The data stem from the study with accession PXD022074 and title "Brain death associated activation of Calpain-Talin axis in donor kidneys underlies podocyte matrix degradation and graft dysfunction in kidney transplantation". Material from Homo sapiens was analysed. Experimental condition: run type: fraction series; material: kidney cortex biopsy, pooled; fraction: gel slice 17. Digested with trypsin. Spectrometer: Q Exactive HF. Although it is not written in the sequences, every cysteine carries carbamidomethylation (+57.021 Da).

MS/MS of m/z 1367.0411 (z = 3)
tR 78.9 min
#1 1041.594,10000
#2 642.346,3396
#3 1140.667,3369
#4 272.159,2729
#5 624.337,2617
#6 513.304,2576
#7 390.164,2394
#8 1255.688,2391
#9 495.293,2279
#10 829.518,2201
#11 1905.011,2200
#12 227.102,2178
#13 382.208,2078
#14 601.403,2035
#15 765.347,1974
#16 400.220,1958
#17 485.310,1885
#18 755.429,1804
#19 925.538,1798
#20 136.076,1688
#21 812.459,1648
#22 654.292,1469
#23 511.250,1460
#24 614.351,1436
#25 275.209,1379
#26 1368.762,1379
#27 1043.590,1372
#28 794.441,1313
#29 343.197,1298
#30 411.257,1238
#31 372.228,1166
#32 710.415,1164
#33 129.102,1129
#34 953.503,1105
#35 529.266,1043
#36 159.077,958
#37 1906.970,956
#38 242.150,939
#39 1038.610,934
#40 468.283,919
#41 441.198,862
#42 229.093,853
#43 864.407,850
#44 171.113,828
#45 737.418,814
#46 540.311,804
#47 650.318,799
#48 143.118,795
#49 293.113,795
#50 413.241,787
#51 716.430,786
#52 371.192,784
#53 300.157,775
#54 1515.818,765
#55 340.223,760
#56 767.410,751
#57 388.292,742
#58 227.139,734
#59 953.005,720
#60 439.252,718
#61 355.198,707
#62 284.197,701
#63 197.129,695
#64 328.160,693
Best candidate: TGLAGLEIGILVNNVGMSYEYPEYFLDVPDLDNVIKK
Posterior probability: 0.99
Modified residues: none | Molecular formula: C188H292N42O58S | Mass error: +2.5 ppm | Matched intensity: 82% | Bonds covered: 20 of 36 | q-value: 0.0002 | Source protein: Very-long-chain 3-oxoacyl-CoA reductase (HSD17B12, Q53GQ0) | Location: 120-156 | Precursor neutral mass: 4098.101 Da | Residues whose order the peaks leave open: T1-G2, V12-Y21, P22-F25, P29-D30, N33-V34
Assignments:
#1 1041.594,10000 y(9)
#2 642.346,3396 b(7)
#3 1140.667,3369 y(10)
#4 272.159,2729 b(3)
#5 624.337,2617 b(7)-18
#6 513.304,2576 b(6)
#7 390.164,2394 EYP internal
#8 1255.688,2391 y(11)
#9 495.293,2279 b(6)-18
#10 829.518,2201 y(7)
#11 1905.011,2200 y(16)
#12 227.102,2178 PE internal
#13 382.208,2078 b(5)-18
#14 601.403,2035 y(5)
#15 765.347,1974 PEYFLD internal
#16 400.220,1958 b(5)
#17 485.310,1885 a(6)
#18 755.429,1804 b(8)
#19 925.538,1798 b(10)
#20 136.076,1688 Imm-Y
#21 812.459,1648 b(9)
#22 654.292,1469 ?
#23 511.250,1460 ?
#24 614.351,1436 a(7)
#25 275.209,1379 y(2)
#26 1368.762,1379 y(12)
#27 1043.590,1372 ?
#28 794.441,1313 b(9)-18
#29 343.197,1298 b(4)
#30 411.257,1238 ?
#31 372.228,1166 ?
#32 710.415,1164 ?
#33 129.102,1129 y(1)-18
#34 953.503,1105 y(16)^2+ 13C
#35 529.266,1043 ?
#36 159.077,958 b(2)
#37 1906.970,956 ?
#38 242.150,939 GLA internal
#39 1038.610,934 b(11)
#40 468.283,919 ?
#41 441.198,862 PDLD internal
#42 229.093,853 NN internal
#43 864.407,850 ?
#44 171.113,828 GL internal
#45 737.418,814 b(8)-18
#46 540.311,804 ?
#47 650.318,799 PEYFL internal
#48 143.118,795 GL-28 internal
#49 293.113,795 YE internal
#50 413.241,787 GLEI internal
#51 716.430,786 y(6)
#52 371.192,784 AGLE internal
#53 300.157,775 GLE internal
#54 1515.818,765 ?
#55 340.223,760 ?
#56 767.410,751 ?
#57 388.292,742 y(3)
#58 227.139,734 ?
#59 953.005,720 y(16)^2+
#60 439.252,718 ?
#61 355.198,707 ?
#62 284.197,701 IGI internal
#63 197.129,695 VP internal
#64 328.160,693 VNN internal